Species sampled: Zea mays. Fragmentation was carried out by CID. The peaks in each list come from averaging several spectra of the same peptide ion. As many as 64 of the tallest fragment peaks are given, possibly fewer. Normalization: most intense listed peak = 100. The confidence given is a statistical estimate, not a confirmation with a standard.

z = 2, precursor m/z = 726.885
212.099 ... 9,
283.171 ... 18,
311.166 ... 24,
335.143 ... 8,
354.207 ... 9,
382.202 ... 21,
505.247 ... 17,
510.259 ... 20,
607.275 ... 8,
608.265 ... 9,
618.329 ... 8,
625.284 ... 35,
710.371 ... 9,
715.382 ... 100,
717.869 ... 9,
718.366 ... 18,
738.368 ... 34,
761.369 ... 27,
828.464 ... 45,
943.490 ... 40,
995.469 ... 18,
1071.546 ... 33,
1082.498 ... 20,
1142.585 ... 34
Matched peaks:
ion	m/z
b3	212.099
a4	283.171
b4	311.166
y2	335.143
a5	354.207
b5	382.202
y4	505.247
b6	510.259
b7-H2O	607.275
b7-NH3	608.265
y5	618.329
b7	625.284
a8	710.371
y6	715.382
prec-H2O²⁺	717.869
prec-NH3²⁺	718.366
b8	738.368
y7	828.464
y8	943.490
y9	1071.546
y10	1142.585
Matches: {"PGGVAQDLPLGLC[Carbamidomethyl]R": "99%"}
Mods: carbamidomethylation on C13 | Calculated mass: 1451.7555 Da